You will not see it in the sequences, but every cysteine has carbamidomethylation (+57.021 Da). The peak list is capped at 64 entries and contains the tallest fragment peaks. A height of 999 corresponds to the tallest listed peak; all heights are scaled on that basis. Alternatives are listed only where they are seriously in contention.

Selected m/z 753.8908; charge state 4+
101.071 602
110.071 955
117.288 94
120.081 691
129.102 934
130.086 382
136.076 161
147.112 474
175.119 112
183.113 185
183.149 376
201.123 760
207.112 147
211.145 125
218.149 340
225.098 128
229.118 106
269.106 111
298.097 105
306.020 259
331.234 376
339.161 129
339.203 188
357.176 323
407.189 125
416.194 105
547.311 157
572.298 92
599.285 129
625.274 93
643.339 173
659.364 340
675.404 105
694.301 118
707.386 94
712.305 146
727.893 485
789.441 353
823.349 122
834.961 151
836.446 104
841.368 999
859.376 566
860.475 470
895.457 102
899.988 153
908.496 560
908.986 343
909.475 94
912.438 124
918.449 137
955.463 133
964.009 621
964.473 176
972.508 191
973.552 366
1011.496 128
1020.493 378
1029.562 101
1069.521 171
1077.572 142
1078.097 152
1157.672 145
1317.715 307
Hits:
#1 EVQMHSFPLQFTLHCALLANKTDLAK | 99%
Calculated monoisotopic mass: 3011.5361 Da
Bonds covered: 19 of 25
From protein: Leucine-rich PPR motif-containing protein, mitochondrial (LRPPRC, P42704)
Measured neutral mass: 3011.534 Da
Stretches of unproven order: E1-V2, M4-H5, P8-L9, T12-L13, A16-L17, T22-D23
Explained peaks: {"y1": 147.112, "y2": 218.149, "y3": 331.234, "y5": 547.311, "y6": 675.404, "y7": 789.441, "y8": 860.475, "y9": 973.552, "y11": 1157.672, "y12": 1317.715, "y12²⁺": 659.364, "y13²⁺": 727.893, "y15²⁺": 834.961, "y16²⁺": 908.496, "y17²⁺": 972.508, "y19²⁺": 1077.572, "b2": 229.118, "b3": 357.176, "b5": 625.274, "b6": 712.305, "b7": 859.376, "b9": 1069.521, "b10²⁺": 599.285, "b17²⁺": 1020.493, "y1-H2O": 129.102, "y1-NH3": 130.086, "y16-NH3²⁺": 899.988, "y17-NH3²⁺": 964.009, "b3-H2O": 339.161, "b6-H2O": 694.301, "b7-H2O": 841.368, "b17-H2O²⁺": 1011.496, "a2": 201.123, "int(PL-CO)": 183.149, "int(PL)": 211.145, "int(HS)": 225.098, "int(MH)": 269.106, "int(HC)": 298.097, "int(PLQ)": 339.203, "immonium Q": 101.071, "immonium H": 110.071, "immonium F": 120.081}

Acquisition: Biological source: Homo sapiens. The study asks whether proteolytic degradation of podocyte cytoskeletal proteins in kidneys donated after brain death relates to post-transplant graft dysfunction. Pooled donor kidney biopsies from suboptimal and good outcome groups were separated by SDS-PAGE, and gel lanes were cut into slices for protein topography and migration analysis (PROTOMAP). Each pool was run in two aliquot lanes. Enzyme: trypsin. Instrument for these spectra: Q Exactive HF.